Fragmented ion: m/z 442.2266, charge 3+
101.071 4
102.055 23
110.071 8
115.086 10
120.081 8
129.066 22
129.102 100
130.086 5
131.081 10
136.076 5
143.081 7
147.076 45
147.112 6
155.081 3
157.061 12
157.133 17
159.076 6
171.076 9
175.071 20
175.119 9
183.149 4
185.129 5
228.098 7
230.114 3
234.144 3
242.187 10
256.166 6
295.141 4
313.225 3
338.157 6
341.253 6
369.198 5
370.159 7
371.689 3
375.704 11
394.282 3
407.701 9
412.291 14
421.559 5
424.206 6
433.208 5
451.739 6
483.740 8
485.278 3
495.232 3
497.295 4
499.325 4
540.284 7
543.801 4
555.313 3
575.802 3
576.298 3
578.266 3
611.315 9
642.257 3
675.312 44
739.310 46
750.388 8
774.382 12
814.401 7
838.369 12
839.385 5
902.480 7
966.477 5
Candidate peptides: {"SSAIKVPM(ox)M(ox)NSK": "99%"}
Mods: oxidation on M8 and oxidation on M9 | Formula: C54H97N15O19S2 | Theoretical neutral mass: 1323.6527 Da | Explained intensity: 59% | Bonds covered: 8 of 11 | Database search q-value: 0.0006 | Observed mass: 1323.658 Da | Order not shown by the fragments: M8-N10
Interpreted peaks:
ion	m/z
y1-H2O	129.10
y1-NH3	130.09
a2	147.08
y1	147.11
b2-H2O	157.06
b2	175.07
b3-H2O	228.10
y2	234.14
internal AIK	313.23
y6-CH4SO^2	338.16
internal IKV	341.25
y6^2	370.16
internal AIKV	412.29
y8-CH4SO^2	451.74
y8^2	483.74
y9^2	540.28
y10-CH4SO^2	543.80
y10^2	575.80
y10^2+i	576.30
y5	642.26
y6-CH4SO	675.31
y6	739.31
y7-CH4SO	774.38
y7	838.37
y8-CH4SO	902.48
y8	966.48

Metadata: Proteolysis was carried out with trypsin. Analysis was carried out on Orbitrap Exploris 480.